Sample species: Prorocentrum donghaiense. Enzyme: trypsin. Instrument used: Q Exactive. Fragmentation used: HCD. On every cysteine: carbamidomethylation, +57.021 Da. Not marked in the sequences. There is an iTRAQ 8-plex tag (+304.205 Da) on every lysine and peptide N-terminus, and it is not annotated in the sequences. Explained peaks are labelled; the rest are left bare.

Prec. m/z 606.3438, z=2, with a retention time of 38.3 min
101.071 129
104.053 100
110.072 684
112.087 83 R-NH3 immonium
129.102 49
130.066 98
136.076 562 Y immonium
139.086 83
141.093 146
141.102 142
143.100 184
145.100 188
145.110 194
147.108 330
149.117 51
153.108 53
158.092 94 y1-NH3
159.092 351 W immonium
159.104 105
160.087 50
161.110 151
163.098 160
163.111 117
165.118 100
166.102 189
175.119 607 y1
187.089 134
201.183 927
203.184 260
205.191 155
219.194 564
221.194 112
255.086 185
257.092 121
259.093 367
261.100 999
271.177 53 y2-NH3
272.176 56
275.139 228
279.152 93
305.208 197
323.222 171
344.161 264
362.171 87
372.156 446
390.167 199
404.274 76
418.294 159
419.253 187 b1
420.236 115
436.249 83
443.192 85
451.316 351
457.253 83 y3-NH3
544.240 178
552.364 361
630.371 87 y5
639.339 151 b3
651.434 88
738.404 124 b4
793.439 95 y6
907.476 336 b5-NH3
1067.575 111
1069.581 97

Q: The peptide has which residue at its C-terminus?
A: That is arginine (R).

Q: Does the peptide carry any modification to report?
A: No reportable modification.

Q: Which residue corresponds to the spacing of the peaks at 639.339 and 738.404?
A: It works out to 99.065, which fits valine (V) (residue mass 99.068).

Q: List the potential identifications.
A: NYGVWLR, 98%

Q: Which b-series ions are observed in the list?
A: b1, b3 and b4.